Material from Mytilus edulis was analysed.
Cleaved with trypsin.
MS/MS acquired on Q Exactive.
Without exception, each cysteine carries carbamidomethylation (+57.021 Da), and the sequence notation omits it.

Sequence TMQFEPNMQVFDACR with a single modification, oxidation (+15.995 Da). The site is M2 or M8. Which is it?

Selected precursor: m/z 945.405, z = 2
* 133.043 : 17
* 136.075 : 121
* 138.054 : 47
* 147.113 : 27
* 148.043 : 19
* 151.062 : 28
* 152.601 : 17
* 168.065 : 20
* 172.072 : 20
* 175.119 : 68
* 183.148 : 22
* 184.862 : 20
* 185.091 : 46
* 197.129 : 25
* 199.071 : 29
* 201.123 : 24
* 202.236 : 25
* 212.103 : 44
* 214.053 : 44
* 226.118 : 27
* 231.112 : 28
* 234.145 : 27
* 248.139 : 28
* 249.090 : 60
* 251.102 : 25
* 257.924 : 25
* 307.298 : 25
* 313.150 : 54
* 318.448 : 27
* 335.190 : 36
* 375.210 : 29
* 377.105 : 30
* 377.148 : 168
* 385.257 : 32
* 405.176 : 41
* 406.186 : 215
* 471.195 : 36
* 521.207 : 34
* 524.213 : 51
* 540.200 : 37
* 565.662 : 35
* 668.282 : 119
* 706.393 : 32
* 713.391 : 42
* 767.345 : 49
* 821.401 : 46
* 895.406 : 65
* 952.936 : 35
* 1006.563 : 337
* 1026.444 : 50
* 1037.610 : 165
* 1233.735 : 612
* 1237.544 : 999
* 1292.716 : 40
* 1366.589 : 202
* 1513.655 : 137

ion(s): b3 at 377.148, y10 at 1237.544 and y11 at 1366.589 | fits: M2 | does not fit: M8. Site = M2; peptide = TM[Oxidation]QFEPNMQVFDACR.

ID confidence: 0.99
Matched peaks:
m/z 133.04: Imm-C(cam)
m/z 175.12: y1
m/z 185.09: b2-CH4SO
m/z 212.10: internal-PN
m/z 249.09: b2
m/z 313.15: b3-CH4SO
m/z 377.15: b3
m/z 405.18: internal-QFE
m/z 406.19: y3
m/z 521.21: y4
m/z 524.21: b4
m/z 668.28: y5
m/z 767.35: y6
m/z 895.41: y7
m/z 1026.44: y8
m/z 1237.54: y10
m/z 1366.59: y11
m/z 1513.66: y12